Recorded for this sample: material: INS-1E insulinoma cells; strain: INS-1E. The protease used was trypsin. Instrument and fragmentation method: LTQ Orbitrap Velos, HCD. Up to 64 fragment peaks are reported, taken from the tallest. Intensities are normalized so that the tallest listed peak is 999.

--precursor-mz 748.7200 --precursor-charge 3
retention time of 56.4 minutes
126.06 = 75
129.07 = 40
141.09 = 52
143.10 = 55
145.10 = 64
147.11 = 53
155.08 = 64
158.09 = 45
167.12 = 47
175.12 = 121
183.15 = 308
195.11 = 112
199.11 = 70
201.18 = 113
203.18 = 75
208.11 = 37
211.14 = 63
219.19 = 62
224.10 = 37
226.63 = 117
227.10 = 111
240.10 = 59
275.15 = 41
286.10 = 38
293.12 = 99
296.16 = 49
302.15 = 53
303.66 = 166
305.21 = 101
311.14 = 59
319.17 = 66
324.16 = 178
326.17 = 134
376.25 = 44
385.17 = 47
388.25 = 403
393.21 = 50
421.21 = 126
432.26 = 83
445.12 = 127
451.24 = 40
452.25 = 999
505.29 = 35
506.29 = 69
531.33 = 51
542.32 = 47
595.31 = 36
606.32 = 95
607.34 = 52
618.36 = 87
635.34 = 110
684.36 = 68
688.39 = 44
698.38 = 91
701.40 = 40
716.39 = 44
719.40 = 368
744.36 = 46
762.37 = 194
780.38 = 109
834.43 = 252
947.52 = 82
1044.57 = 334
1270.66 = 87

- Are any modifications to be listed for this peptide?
  Yes. The peptide carries the following: an iTRAQ 8-plex tag on the N-terminus and oxidation on M1.

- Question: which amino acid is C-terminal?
  Arginine, i.e. R.

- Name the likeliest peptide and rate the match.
  [iTRAQ8plex]-M[Oxidation]PGSSPPPEPIDTSVISGR - 0.99

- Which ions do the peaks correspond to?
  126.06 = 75 [n/a]
129.07 = 40 [n/a]
141.09 = 52 [n/a]
143.10 = 55 [n/a]
145.10 = 64 [n/a]
147.11 = 53 [n/a]
155.08 = 64 [int(PG)]
158.09 = 45 [y(1)-NH3+]
167.12 = 47 [int(PP-CO)]
175.12 = 121 [y(1)+]
183.15 = 308 [int(PI-CO)]
195.11 = 112 [int(PP)]
199.11 = 70 [int(PE-CO)]
201.18 = 113 [n/a]
203.18 = 75 [n/a]
208.11 = 37 [n/a]
211.14 = 63 [int(PI)]
219.19 = 62 [n/a]
224.10 = 37 [n/a]
226.63 = 117 [n/a]
227.10 = 111 [int(PE)]
240.10 = 59 [n/a]
275.15 = 41 [n/a]
286.10 = 38 [n/a]
293.12 = 99 [n/a]
296.16 = 49 [n/a]
302.15 = 53 [y(3)-NH3+]
303.66 = 166 [n/a]
305.21 = 101 [intact tag]
311.14 = 59 [n/a]
319.17 = 66 [y(3)+]
324.16 = 178 [int(PPE)]
326.17 = 134 [int(PID)]
376.25 = 44 [n/a]
385.17 = 47 [n/a]
388.25 = 403 [n/a]
393.21 = 50 [n/a]
421.21 = 126 [int(PPPE)]
432.26 = 83 [y(4)+]
445.12 = 127 [n/a]
451.24 = 40 [n/a]
452.25 = 999 [b(1)+]
505.29 = 35 [n/a]
506.29 = 69 [n/a]
531.33 = 51 [y(5)+]
542.32 = 47 [b(3)-CH4SO+]
595.31 = 36 [n/a]
606.32 = 95 [b(3)+]
607.34 = 52 [b(3)+ iso1]
618.36 = 87 [y(6)+]
635.34 = 110 [n/a]
684.36 = 68 [y(13)++]
688.39 = 44 [n/a]
698.38 = 91 [n/a]
701.40 = 40 [y(7)-H2O+]
716.39 = 44 [b(5)-CH4SO+]
719.40 = 368 [y(7)+]
744.36 = 46 [n/a]
762.37 = 194 [b(5)-H2O+]
780.38 = 109 [b(5)+]
834.43 = 252 [y(8)+]
947.52 = 82 [y(9)+]
1044.57 = 334 [y(10)+]
1270.66 = 87 [y(12)+]